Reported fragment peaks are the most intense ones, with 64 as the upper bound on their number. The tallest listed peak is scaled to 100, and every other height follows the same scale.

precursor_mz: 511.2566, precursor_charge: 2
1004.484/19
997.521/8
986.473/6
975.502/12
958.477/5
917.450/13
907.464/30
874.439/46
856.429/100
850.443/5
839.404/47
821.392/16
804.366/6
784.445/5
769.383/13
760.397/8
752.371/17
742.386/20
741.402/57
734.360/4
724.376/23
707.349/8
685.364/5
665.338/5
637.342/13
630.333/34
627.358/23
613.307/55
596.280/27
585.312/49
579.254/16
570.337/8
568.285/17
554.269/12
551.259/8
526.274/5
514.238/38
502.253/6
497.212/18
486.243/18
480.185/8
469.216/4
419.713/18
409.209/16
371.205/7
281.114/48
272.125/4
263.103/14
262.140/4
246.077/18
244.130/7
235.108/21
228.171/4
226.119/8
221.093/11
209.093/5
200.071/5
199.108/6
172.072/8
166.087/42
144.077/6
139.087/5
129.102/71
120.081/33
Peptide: NGGREVKDF (prob. 99%)
Modifications: none; Calculated monoisotopic mass: 1020.4989 Da; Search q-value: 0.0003; Protein: Protein disulfide-isomerase (pdi-3, G5ED07); Organism: Caenorhabditis elegans; Order not shown by the fragments: G3-E5
Assigned peaks: 166.087 y1 +F; 281.114 y2 +D; 409.209 y3 +K; 850.443 y7; 907.464 y8 +G; 172.072 b2 +NG; 514.238 b5 +GRE; 613.307 b6 +V; 741.402 b7 +K; 371.205 b7++; 856.429 b8 +D; 263.103 y2-H2O; 497.212 b5-NH3; 596.280 b6-NH3; 724.376 b7-NH3; 839.404 b8-NH3; 419.713 b8-H2O++; 144.077 a2; 486.243 a5; 585.312 a6; 502.253 prec-H2O++; 228.171 int(VK); 244.130 int(KD); 120.081 imm. F

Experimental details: The biological source of the sample is Caenorhabditis elegans. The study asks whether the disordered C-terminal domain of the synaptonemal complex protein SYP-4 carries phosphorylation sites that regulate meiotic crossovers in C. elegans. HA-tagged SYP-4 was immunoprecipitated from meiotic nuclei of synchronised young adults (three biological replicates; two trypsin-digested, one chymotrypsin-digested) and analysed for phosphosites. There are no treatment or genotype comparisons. The sample: strain: syp-4::ha(ie29); gfp::cosa-1(meIs8); genotype: HA-tagged SYP-4, GFP-tagged COSA-1; material: meiotic nuclei from germline; time: young adult (48 hours after L1); medium: peptone-enriched nematode growth medium with E. coli OP50; treatment: bait: anti-HA antibody (SYP-4::HA); extract: anti-HA immunoprecipitation, in-gel digestion. Protein digestion was performed with chymotrypsin.